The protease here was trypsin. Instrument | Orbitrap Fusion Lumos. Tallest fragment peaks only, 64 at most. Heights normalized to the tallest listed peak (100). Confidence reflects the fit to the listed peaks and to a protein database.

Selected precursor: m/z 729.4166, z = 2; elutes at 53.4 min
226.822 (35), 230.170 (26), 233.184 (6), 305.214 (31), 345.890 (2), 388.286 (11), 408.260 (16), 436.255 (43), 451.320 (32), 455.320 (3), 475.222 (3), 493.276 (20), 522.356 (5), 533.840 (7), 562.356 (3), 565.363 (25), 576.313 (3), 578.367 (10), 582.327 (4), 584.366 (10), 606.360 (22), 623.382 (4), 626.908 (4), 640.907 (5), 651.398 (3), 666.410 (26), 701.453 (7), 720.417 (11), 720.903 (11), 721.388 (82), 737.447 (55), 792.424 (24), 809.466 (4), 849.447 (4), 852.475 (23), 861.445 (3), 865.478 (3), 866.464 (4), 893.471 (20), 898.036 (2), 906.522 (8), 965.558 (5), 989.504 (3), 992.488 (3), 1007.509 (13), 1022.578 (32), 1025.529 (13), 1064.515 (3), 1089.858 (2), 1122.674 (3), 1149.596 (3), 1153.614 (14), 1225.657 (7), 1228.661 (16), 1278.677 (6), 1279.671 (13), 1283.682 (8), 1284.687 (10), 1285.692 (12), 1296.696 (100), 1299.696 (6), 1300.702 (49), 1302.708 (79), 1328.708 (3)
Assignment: (+304.21)-MGLDATNK(+304.21) [very high, 99%]
Monoisotopic mass: 1456.8205 Da
Precursor mass error: -1.3 ppm
Share of listed intensity explained: 50%
Bonds covered: 7 of 7
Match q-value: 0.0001
Observed mass: 1456.819 Da
Fragment annotation: 451.320: y1, 565.363: y2, 666.410: y3, 737.447: y4, 852.475: y5, 965.558: y6, 1022.578: y7, 436.255: b1, 493.276: b2, 606.360: b3, 721.388: b4, 792.424: b5, 893.471: b6, 1007.509: b7, 989.504: b7-H2O, 408.260: a1, 578.367: a3, 865.478: a6, 720.417: prec-H2O++, 720.903: prec-NH3++, 305.214: cleaved tag